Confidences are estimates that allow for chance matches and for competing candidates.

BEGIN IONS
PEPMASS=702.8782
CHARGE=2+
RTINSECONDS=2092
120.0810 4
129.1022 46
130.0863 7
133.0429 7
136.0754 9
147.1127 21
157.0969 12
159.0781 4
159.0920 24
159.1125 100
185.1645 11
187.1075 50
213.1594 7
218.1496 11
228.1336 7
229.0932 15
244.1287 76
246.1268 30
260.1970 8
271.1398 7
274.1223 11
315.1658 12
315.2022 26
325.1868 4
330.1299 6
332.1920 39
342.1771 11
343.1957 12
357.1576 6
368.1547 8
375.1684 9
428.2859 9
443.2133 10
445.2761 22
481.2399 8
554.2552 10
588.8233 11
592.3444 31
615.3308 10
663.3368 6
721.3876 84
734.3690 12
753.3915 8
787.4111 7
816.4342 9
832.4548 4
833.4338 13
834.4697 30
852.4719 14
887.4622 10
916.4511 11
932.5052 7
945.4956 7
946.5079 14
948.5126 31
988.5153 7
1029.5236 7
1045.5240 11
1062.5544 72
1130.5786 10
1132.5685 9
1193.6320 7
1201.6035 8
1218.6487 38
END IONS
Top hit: SVGVNNIEFINAK
ID confidence: very strong, 99%
Close rivals: nothing close
PTMs: none; Formula: C62H101N17O20; Calculated monoisotopic mass: 1403.7409 Da; Precursor mass error: +0.7 ppm; Intensity explained: 69%; Bond coverage: 11 of 12; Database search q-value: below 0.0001; Organism: Nezara viridula; Order not fixed by the main ion series: S1-V2
Labelled peaks: 120.0810 [imm. F], 129.1022 [y1-18], 130.0863 [y1-17], 147.1127 [y1], 157.0969 [internal-VG], 159.1125 [a2], 187.1075 [b2], 218.1496 [y2], 228.1336 [internal-NI], 229.0932 [internal-NN], 244.1287 [b3], 271.1398 [internal-GVN], 315.1658 [y3-17], 315.2022 [a4], 325.1868 [b4-18], 332.1920 [y3], 342.1771 [internal-NNI], 343.1957 [b4], 445.2761 [y4], 554.2552 [b6-17], 592.3444 [y5], 721.3876 [y6], 834.4697 [y7], 948.5126 [y8], 1045.5240 [y9-17], 1062.5544 [y9], 1218.6487 [y11]
Probably co-isolated: C[Carbamidomethyl]LTLENMNPAIK [z=2] - 260.1970 [y2], 274.1223 [b2], 375.1684 [b3], 428.2859 [y4], 787.4111 [y7], 916.4511 [y8], 1130.5786 [y10]

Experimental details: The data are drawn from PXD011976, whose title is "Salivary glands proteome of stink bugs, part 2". The origin of the sample is Nezara viridula. Salivary gland proteomes of two phytophagous stink bugs, the invasive brown marmorated stink bug and the native southern green stink bug, were characterised by LC-MS/MS to compare salivary protein functions relevant to plant-insect interactions. This part of the dataset holds the southern green stink bug sample. Sample details: material: salivary glands; sex and stage: mature female; extract: soluble protein extract, trypsin digest. The digestion used trypsin. Measured on Q Exactive Plus.